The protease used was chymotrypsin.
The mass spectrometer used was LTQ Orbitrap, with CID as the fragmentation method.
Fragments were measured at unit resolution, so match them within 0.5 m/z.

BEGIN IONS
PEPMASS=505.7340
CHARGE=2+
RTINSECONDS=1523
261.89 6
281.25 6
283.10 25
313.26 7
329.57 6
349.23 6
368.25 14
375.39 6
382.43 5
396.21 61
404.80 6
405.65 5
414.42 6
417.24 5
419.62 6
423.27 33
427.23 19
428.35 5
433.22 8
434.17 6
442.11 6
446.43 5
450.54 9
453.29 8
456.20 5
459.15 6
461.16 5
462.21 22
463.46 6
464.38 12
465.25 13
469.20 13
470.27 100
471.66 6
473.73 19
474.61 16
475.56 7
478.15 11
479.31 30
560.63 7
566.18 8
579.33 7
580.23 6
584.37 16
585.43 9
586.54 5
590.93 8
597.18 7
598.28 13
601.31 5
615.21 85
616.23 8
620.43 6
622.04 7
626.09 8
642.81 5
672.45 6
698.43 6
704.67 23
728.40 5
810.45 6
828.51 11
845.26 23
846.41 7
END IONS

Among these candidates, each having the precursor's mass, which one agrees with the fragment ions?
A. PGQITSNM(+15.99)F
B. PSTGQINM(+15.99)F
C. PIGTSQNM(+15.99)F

A fits best.

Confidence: very strong
Matched peaks: y2 313.26, y3 427.23, y5 615.21, y6 728.40, b3 283.10, b4 396.21, b6 584.37, b7 698.43, b8 845.26, y5-H2O 597.18, y5-NH3 598.28, b5-H2O 479.31, b6-H2O 566.18, a4 368.25, y3 isotope 428.35, y5 isotope 616.23, b8 isotope 846.41